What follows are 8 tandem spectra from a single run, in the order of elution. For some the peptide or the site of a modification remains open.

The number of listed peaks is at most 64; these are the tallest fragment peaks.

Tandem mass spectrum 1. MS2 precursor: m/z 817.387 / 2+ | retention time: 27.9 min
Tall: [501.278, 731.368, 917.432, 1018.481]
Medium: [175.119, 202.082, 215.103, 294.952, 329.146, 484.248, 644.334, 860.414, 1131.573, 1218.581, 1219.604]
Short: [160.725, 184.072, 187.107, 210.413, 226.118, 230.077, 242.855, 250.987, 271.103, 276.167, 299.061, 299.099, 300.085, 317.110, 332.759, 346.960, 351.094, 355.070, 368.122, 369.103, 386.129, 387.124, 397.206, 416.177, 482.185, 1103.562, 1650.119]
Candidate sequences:
* VDNSSLTGESE(me)PQTR: 90%
Mods: methylation on E11 | Calculated mass: 1632.7591 Da | Stretches of unproven order: V1-D2, P12-Q13
Fragment matches:
175.119 → y1
184.072 → internal NS-H2O
187.107 → a2
202.082 → internal NS
215.103 → b2
226.118 → internal PQ
230.077 → internal DN
276.167 → y2
299.099 → internal DNS-H2O
317.110 → internal DNS
329.146 → b3
416.177 → b4
484.248 → y4-NH3
501.278 → y4
644.334 → y5
731.368 → y6
860.414 → y7
917.432 → y8
1018.481 → y9
1131.573 → y10

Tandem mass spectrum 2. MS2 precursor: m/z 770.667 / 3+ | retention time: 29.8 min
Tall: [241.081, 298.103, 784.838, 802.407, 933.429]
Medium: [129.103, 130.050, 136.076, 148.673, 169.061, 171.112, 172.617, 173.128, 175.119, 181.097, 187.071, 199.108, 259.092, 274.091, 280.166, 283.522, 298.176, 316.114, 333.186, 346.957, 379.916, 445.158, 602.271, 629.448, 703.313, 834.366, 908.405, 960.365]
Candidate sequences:
* EGEEPTVYSDEE(me)EPKDESAR: 30%
* EGEEPTVYSDEEE(me)PKDESAR: 30%
* EGEEPTVYSDE(me)EEPKDESAR: 30%
Too few site-determining ions to place the modification firmly.
Species: Homo sapiens
Fragment matches (top candidate):
136.076 → Imm-Y
169.061 → b2-H2O
171.112 → internal PT-CO
175.119 → y1
181.097 → internal PT-H2O
187.071 → b2
199.108 → internal PT
241.081 → internal EE-H2O
259.092 → internal EE
280.166 → internal PTV-H2O
298.103 → b3-H2O
298.176 → internal PTV
316.114 → b3
333.186 → y3
445.158 → b4
602.271 → y10^2+
703.313 → y12^2+
784.838 → y13^2+
802.407 → y7
834.366 → y14^2+
933.429 → y16^2+

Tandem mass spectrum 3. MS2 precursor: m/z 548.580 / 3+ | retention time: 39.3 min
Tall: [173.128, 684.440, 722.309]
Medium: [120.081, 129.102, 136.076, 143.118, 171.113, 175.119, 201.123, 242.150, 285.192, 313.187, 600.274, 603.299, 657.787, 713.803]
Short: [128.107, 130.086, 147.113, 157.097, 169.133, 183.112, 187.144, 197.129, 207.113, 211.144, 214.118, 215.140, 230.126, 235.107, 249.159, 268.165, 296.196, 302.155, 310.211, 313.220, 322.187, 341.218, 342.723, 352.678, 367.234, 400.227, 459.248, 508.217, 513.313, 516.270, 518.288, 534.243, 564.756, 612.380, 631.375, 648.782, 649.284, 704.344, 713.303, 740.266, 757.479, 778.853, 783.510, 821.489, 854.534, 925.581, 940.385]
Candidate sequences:
* SLEDALSSDTSGHFR and a sodium ion in place of a proton (+21.982 Da), position not fixed by the fragments: 90%
Fragment matches:
120.081 → Imm-F
173.128 → a2
175.119 → y1
183.112 → b2-H2O
201.123 → b2
230.126 → y3^2+
302.155 → y5^2+
322.187 → y2
352.678 → y6^2+
459.248 → y3
508.217 → y9^2+
516.270 → y4
564.756 → y10^2+
600.274 → y11^2+
603.299 → y5
648.782 → y12-H2O^2+
649.284 → y12-H2O^2+ 13C
657.787 → y12^2+
704.344 → y6
713.303 → y13-H2O^2+
713.803 → y13-NH3^2+
722.309 → y13^2+
778.853 → y14^2+
940.385 → b9

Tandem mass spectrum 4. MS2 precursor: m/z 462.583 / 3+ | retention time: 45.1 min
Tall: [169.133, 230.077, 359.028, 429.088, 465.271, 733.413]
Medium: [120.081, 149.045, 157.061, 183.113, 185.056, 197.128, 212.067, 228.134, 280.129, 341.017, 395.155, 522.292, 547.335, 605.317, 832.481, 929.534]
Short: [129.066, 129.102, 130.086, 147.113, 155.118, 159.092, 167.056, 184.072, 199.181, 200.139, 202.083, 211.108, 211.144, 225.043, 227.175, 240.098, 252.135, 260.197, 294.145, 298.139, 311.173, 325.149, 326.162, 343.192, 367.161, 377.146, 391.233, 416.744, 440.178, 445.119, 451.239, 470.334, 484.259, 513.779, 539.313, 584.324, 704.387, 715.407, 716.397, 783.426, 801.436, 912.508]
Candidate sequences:
* NN(deam)LNPVWRPFK: 60%
* N(deam)NLNPVWRPFK: 35%
Too few site-determining ions to place the modification firmly.
Species: Homo sapiens
Fragment matches (top candidate):
120.081 → Imm-F
129.102 → y1-H2O
130.086 → y1-NH3
147.113 → y1
159.092 → Imm-W
202.083 → a2
212.067 → b2-H2O
230.077 → b2
311.173 → internal NPV
325.149 → b3-H2O
391.233 → y3
416.744 → y6^2+
440.178 → b4-NH3
465.271 → y7^2+
513.779 → y8-NH3^2+
522.292 → y8^2+
547.335 → y4
733.413 → y5
783.426 → internal PVWRPF
832.481 → y6
912.508 → y7-NH3
929.534 → y7

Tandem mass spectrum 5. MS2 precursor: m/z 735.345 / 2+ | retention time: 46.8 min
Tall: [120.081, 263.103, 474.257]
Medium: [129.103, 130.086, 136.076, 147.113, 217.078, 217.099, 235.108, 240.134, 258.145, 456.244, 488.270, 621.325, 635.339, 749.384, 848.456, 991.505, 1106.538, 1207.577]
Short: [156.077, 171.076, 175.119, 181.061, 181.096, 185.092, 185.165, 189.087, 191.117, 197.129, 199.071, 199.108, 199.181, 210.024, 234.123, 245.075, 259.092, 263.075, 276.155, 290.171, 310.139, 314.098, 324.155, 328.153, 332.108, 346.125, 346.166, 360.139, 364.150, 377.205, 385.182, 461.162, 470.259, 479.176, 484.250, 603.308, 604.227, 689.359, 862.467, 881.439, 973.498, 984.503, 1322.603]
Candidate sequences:
* FDTDE(me)LNFPTEK: 85%
Mods: methylation on E5 | Calculated mass: 1468.6722 Da | Stretches of unproven order: L6-N7
Fragment matches:
120.081 → Imm-F
129.103 → y1-H2O
130.086 → y1-NH3
147.113 → y1
181.096 → internal PT-H2O
199.108 → internal PT
235.108 → a2
258.145 → y2-H2O
259.092 → internal DE(me)
263.103 → b2
276.155 → y2
310.139 → internal PTE-H2O
314.098 → internal DTD-H2O
328.153 → internal PTE
332.108 → internal DTD
360.139 → internal TDE(me)
364.150 → b3
377.205 → y3
456.244 → y4-H2O
461.162 → b4-H2O
474.257 → y4
479.176 → b4
603.308 → y5-H2O
604.227 → b5-H2O
621.325 → y5
848.456 → y7
973.498 → y8-H2O
991.505 → y8
1106.538 → y9
1207.577 → y10
1322.603 → y11

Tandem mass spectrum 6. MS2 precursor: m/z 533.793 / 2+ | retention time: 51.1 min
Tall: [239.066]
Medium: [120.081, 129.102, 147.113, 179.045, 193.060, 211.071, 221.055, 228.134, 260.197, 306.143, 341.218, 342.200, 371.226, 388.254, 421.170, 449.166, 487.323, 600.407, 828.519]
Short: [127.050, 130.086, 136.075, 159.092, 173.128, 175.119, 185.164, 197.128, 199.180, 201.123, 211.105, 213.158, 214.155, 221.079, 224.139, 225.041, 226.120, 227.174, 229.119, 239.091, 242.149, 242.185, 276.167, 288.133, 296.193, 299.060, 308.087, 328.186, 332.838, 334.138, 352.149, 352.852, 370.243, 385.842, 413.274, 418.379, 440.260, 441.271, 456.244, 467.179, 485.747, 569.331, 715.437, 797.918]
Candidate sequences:
* SEIDLVQIK plus a sodium ion in place of a proton (+21.982 Da), site not determined: 90%
Fragment matches:
129.102 → y1-H2O
130.086 → y1-NH3
147.113 → y1
185.164 → internal LV-CO
201.123 → internal ID-CO
211.071 → a2
213.158 → internal LV
214.155 → internal QI-CO
221.055 → b2-H2O
228.134 → internal VQ
229.119 → internal ID
239.066 → b2
242.149 → internal QI
242.185 → y2-H2O
260.197 → y2
328.186 → internal DLV
334.138 → b3-H2O
341.218 → internal LVQ
342.200 → internal IDL
352.149 → b3
370.243 → y3-H2O
371.226 → y3-NH3
388.254 → y3
441.271 → internal IDLV
449.166 → b4-H2O
456.244 → internal DLVQ
467.179 → b4
487.323 → y4
600.407 → y5
715.437 → y6
828.519 → y7

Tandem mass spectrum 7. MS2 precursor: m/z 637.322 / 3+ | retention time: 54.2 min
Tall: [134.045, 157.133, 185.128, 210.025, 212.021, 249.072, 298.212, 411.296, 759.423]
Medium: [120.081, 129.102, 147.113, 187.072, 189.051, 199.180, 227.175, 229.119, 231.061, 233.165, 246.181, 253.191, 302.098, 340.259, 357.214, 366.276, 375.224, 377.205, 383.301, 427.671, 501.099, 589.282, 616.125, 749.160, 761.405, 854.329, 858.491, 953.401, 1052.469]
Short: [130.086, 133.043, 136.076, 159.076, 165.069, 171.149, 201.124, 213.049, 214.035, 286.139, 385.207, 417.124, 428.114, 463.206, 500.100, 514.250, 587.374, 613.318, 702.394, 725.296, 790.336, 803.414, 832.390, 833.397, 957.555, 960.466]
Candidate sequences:
* M(ox)QINAEEVVVGDLVEVK plus a sodium ion in place of a proton (+21.982 Da), site not determined: 90%
Fragment matches:
129.102 → y1-H2O
130.086 → y1-NH3
147.113 → y1
246.181 → y2
286.139 → internal GDL
298.212 → internal VVV
357.214 → y3-H2O
375.224 → y3
385.207 → internal VGDL
587.374 → y5
702.394 → y6
725.296 → b6
759.423 → y7
790.336 → b7-CH4SO
854.329 → b7
858.491 → y8
953.401 → b8
957.555 → y9
1052.469 → b9

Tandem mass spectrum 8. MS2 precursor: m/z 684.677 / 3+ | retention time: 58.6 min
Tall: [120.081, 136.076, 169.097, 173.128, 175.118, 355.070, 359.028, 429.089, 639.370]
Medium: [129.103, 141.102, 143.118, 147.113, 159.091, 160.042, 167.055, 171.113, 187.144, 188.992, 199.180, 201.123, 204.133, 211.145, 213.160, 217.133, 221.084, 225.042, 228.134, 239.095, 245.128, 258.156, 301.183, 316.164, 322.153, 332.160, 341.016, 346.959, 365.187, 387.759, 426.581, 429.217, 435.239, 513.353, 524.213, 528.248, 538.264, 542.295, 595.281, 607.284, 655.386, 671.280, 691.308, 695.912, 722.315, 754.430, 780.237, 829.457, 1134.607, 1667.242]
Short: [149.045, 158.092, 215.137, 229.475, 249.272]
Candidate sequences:
* LPMSIIIVGVGN(deam)ADFSDM(ox)R: 70%
* LPMSIIIVGVGNADFSDM(ox)R with an M+1 precursor: 5%
The 1 Da shift has two readings: isotope or deamidation.
Fragment matches (top candidate):
120.081 → Imm-F
158.092 → y1-NH3
175.118 → y1
211.145 → b2
258.156 → y2-CH4SO
322.153 → y2
429.217 → b4
524.213 → y4
542.295 → b5
607.284 → y5-CH4SO
655.386 → b6
671.280 → y5
722.315 → y6-CH4SO

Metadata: Species listed for the study: Homo sapiens and Mus musculus. Sample details: material: cerebrospinal fluid extracellular vesicles; extract: phosphatidylserine affinity capture (MagCapture), in-gel digestion. Digested with trypsin. Setup: Q Exactive HF, HCD.